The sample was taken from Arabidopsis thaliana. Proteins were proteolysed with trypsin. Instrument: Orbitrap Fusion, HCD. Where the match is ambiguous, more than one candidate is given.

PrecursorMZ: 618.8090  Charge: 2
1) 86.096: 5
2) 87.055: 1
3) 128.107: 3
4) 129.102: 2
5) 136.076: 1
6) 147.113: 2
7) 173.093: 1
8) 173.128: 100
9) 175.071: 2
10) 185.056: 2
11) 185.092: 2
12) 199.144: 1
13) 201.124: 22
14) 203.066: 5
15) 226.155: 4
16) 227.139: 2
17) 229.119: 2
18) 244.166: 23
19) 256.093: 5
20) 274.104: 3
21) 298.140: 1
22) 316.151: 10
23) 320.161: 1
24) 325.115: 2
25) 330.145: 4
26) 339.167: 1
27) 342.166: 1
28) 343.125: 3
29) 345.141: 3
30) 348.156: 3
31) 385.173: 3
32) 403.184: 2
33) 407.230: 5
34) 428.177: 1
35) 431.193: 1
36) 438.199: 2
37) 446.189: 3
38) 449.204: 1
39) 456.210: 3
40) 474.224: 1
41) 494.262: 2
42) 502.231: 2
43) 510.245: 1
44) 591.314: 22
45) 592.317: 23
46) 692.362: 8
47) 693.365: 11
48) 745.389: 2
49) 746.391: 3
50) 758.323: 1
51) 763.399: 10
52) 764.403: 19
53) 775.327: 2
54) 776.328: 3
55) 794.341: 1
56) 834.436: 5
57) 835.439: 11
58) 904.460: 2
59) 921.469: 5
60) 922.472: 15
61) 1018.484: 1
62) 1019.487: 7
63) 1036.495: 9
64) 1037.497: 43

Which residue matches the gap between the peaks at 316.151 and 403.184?
Gap: 87.033 | Match: serine (S) | Residue mass: 87.032

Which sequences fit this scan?
SIDSAATPSYPK 99%

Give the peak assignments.
147.11: y1, 244.17: y2, 407.23: y3, 494.26: y4, 591.31: y5, 692.36: y6, 763.40: y7, 834.44: y8, 921.47: y9, 1036.50: y10, 201.12: b2, 316.15: b3, 403.18: b4, 474.22: b5, 129.10: y1-H2O, 226.16: y2-H2O, 227.14: y2-NH3, 745.39: y7-H2O, 1018.48: y10-H2O, 298.14: b3-H2O, 385.17: b4-H2O, 456.21: b5-H2O, 173.13: a2, 173.09: internal AT, 175.07: internal DS-CO, 185.06: internal DS-H2O, 185.09: internal PS, 203.07: internal DS, 229.12: internal ID, 256.09: internal DSA-H2O, 274.10: internal DSA, 330.15: internal PSY-H2O, 345.14: internal DSAA, 348.16: internal PSY, 449.20: internal TPSY, 86.10: immonium L/I, 136.08: immonium Y

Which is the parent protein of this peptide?
ACT domain-containing protein ACR12 (ACR12, Q9LZ23), residues 73 to 84; the same sequence is also encoded elsewhere (other genes: 2).

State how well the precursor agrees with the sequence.
The computed m/z is 618.8090; the error is therefore +0.1 ppm.

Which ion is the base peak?
Assignment for m/z 173.128: a2, i.e. the first 2 residues (SI), charge 1+, minus CO.

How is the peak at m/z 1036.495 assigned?
The identity of the m/z 1036.495 peak is y10: the last 10 residues (DSAATPSYPK), charge 1+.